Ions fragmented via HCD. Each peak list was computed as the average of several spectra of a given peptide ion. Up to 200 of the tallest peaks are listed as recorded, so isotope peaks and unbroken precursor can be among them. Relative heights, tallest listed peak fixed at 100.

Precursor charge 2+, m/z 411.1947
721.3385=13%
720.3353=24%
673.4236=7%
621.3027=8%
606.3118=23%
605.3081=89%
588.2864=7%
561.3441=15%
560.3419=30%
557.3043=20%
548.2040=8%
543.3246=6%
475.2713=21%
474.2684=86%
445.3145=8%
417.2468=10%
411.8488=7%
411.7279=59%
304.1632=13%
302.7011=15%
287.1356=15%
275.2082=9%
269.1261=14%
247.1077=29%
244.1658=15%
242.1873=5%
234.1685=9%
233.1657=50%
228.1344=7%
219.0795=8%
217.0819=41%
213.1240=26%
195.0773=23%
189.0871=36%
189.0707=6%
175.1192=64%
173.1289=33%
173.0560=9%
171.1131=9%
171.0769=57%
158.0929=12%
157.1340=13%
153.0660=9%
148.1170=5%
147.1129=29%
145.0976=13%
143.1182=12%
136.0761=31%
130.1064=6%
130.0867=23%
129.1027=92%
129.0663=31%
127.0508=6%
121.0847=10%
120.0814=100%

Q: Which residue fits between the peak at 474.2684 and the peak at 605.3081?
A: The gap equals 131.0397 and corresponds to methionine (M), which has a residue mass of 131.0405.

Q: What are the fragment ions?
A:
175.1192: y1
304.1632: y2
417.2468: y3
474.2684: y4
605.3081: y5
720.3353: y6
217.0819: b2
158.0929: y1-NH3
287.1356: y2-NH3
588.2864: y5-NH3
189.0871: a2
475.2713: y4 M+1
606.3118: y5 M+1
721.3385: y6 M+1

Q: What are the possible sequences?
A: TDMGIER
Probability: 99%

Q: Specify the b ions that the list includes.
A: b2.

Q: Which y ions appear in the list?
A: y1, y2, y3, y4, y5 and y6.

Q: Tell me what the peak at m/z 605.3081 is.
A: m/z 605.3081: y5, the last 5 residues (MGIER), charge 1+.